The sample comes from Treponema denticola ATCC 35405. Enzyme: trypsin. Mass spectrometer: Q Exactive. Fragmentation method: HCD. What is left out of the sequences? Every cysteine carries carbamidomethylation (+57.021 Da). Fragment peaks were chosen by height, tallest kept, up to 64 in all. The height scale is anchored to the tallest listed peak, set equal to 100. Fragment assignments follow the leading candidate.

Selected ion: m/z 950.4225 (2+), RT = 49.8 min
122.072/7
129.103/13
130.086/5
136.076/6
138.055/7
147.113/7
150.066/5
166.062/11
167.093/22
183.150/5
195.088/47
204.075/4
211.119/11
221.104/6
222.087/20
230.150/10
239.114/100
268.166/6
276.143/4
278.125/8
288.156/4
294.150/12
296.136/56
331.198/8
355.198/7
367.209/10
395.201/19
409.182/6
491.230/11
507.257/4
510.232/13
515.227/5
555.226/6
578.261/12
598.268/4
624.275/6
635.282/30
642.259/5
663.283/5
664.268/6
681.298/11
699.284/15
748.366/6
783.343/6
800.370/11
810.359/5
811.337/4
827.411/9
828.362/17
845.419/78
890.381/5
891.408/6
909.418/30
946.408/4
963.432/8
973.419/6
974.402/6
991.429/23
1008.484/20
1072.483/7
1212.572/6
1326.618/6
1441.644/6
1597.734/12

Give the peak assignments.
  147.113 y1 +K
  294.150 y2 +M(+15.99)
  555.226 y4 +CT
  642.259 y5 +S
  699.284 y6 +G
  909.418 y8 +PL
  1072.483 y9 +Y
  239.114 b2 +TH
  296.136 b3 +G
  395.201 b4 +V
  510.232 b5 +D
  624.275 b6 +N
  681.298 b7 +G
  828.362 b8 +F
  991.429 b9 +Y
  129.103 y1-H2O
  130.086 y1-NH3
  230.150 y2-CH4SO
  331.198 y3-CH4SO
  491.230 y4-CH4SO
  578.261 y5-CH4SO
  635.282 y6-CH4SO
  748.366 y7-CH4SO
  845.419 y8-CH4SO
  891.408 y8-H2O
  1008.484 y9-CH4SO
  1212.572 y11-CH4SO
  1326.618 y12-CH4SO
  1441.644 y13-CH4SO
  1597.734 y15-CH4SO
  221.104 b2-H2O
  278.125 b3-H2O
  663.283 b7-H2O
  664.268 b7-NH3
  810.359 b8-H2O
  811.337 b8-NH3
  973.419 b9-H2O
  974.402 b9-NH3
  211.119 a2
  367.209 a4
  800.370 a8
  963.432 a9
  167.093 int(HG-CO)
  195.088 int(HG)
  268.166 int(PLG)
  355.198 int(PLGS)
  409.182 int(HGVD)
  515.227 int(PLGSC)
  136.076 Y immonium

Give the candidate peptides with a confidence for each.
THGVDNGFYPLGSCTM(+15.99)K - 99%

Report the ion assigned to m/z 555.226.
m/z 555.226 is assigned as y4, that is, the last 4 residues (CTMK), charge 1+.